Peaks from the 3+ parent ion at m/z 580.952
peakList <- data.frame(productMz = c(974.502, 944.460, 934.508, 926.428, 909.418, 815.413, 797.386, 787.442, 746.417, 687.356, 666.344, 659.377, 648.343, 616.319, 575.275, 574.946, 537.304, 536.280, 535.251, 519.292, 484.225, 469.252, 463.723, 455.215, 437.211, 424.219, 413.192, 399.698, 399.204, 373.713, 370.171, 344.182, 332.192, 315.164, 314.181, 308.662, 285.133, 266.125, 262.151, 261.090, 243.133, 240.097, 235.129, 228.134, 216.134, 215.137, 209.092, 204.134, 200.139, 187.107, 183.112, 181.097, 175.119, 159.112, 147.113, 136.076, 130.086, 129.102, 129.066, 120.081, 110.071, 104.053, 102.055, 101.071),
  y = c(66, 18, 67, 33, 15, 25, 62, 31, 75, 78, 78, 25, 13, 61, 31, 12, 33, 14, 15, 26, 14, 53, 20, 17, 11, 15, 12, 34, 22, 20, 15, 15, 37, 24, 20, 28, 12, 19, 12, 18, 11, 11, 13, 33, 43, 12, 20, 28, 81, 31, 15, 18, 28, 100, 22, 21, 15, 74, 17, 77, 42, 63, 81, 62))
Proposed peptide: [Gln->pyro-Glu]-QPSKLEMEQAFHQGK, 99%
Modifications: cyclisation to pyroglutamate on the N-terminus | Formula: C76H117N21O24S | Monoisotopic mass: 1739.8301 Da | Explained intensity: 64% | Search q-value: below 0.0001 | Source protein: NAD(P)H dehydrogenase (quinone) (AXG93_4085s1300, A0A176WHV2) | Protein's organism: Marchantia polymorpha | Precursor neutral mass: 1739.834 Da | Stretches of unproven order: Q1-P2, S3-K4
Assignments: imm. Q = 101.071 | imm. E = 102.055 | imm. M = 104.053 | imm. H = 110.071 | imm. F = 120.081 | y1-H2O = 129.102 | y1-NH3 = 130.086 | y1 = 147.113 | a2 = 181.097 | y2-NH3 = 187.107 | y2 = 204.134 | b2 = 209.092 | int LE-CO = 215.137 | int SK = 216.134 | y4²⁺ = 235.129 | int LE = 243.133 | int EM = 261.090 | int HQ = 266.125 | int FH = 285.133 | y5²⁺ = 308.662 | y3-H2O = 314.181 | y3-NH3 = 315.164 | y3 = 332.192 | y6²⁺ = 344.182 | y7-NH3²⁺ = 399.698 | int FHQ = 413.192 | b4 = 424.219 | y4 = 469.252 | b5-H2O = 519.292 | b5 = 537.304 | precursor-H2O³⁺ = 574.946 | precursor-NH3³⁺ = 575.275 | y5 = 616.319 | b6 = 666.344 | y6 = 687.356 | b7 = 797.386 | y7 = 815.413 | b8 = 926.428 | y8 = 944.460
Probably co-isolated: SVGGNPIVFDR (2+), giving y1 = 175.119 | y3 = 437.211 | y4 = 536.280 | y6 = 746.417 | y9 = 974.502

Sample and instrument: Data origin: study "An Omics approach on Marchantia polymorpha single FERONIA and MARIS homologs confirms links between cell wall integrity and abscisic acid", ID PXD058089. Sample origin: Marchantia polymorpha. Conditions of this sample: run type: fraction series; material: thallus with rhizoids; pooled conditions: Tak-1, Tak-2, Mpfer-1, Mpmri-1; extract: strong cation exchange fractionation; fraction: SCX fraction 8. Proteins were digested with trypsin. Fragment spectra were generated by HCD and measured on Q Exactive Plus.